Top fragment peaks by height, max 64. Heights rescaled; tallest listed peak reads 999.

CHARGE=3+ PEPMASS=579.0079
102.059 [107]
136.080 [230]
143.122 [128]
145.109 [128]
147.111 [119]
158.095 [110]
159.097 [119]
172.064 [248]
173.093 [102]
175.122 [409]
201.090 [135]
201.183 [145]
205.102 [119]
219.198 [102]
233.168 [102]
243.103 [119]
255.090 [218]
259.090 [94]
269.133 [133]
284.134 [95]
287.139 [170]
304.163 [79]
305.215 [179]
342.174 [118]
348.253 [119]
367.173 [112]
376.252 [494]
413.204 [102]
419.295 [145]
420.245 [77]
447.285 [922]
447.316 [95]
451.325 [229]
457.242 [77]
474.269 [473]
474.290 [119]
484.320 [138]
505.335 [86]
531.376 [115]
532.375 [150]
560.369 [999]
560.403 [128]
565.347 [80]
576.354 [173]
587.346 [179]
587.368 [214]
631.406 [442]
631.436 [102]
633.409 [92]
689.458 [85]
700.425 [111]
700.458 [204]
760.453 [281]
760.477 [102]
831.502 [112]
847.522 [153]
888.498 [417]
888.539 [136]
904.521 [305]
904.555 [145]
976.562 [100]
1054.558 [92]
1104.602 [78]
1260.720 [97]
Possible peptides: {"[iTRAQ8plex]-AALAEAGFLIGLER": 0.99}
PTMs: an iTRAQ 8-plex tag on the N-terminus
Elemental formula: C72[13C]7H131N20[15N]O22
Theoretical neutral mass: 1733.9983 Da
Error: +2.1 ppm
Share of listed intensity explained: 52%
Bond coverage: 12 of 13
Peak annotations: y1 at 175.122, y2 at 304.163, y4 at 474.269, y5 at 587.346, y6 at 700.425, y8 at 904.521, y10 at 1104.602, b1 at 376.252, b2 at 447.285, b3 at 560.369, b4 at 631.406, b5 at 760.453, b6 at 831.502, b7 at 888.498, y1-NH3 at 158.095, y2-NH3 at 287.139, y4-NH3 at 457.242, a1 at 348.253, a2 at 419.295, a3 at 532.375

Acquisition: The specimen is from Arachis hypogaea. Sample conditions: run type: fraction series; material: shell; extract: high-pH reversed-phase peptide fraction; itraq channels: mixed treatment conditions. Proteins were cut into peptides with trypsin. MS used: TripleTOF 5600.